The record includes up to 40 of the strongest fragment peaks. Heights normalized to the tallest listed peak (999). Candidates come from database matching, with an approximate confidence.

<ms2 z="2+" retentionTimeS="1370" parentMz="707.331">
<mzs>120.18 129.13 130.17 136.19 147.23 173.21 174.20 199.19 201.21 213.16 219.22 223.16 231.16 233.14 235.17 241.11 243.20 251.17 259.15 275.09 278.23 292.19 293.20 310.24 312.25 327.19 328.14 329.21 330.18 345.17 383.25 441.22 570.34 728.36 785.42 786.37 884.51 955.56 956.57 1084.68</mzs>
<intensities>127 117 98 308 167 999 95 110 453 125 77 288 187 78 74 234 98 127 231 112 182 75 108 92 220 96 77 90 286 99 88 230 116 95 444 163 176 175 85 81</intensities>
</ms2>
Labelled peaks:
| m/z | ion |
|---|---|
| 129.13 | y1-H2O |
| 136.19 | Imm-Y |
| 147.23 | y1 |
| 173.21 | a2 |
| 201.21 | b2 |
| 278.23 | y2 |
| 312.25 | b3-H2O |
| 330.18 | b3 |
| 441.22 | y3 or b4-H2O |
| 570.34 | y4 |
| 728.36 | y6 |
| 785.42 | y7 |
| 786.37 | y7 isotope |
| 884.51 | y8 |
| 955.56 | y9 |
| 956.57 | y9 isotope |
| 1084.68 | y10 |
Match: SLEEAVGGTEYMK, 99%
Molecular formula: C60H96N14O23S | Theoretical neutral mass: 1412.6493 Da | Cleavages seen: 9 of 12 | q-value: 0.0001 | Protein: Uncharacterized protein LOC100577803 (LOC100577803, A0A7M7IFF7) | Location: 481-493 | Species: Apis mellifera | Neutral mass: 1412.647 Da

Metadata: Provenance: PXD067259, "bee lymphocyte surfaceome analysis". Sample species: Apis mellifera. Proteins were proteolysed with trypsin. Acquisition details: instrument Orbitrap Exploris 240, fragmentation HCD. Fragment masses are of low resolution, good to about 0.5 m/z.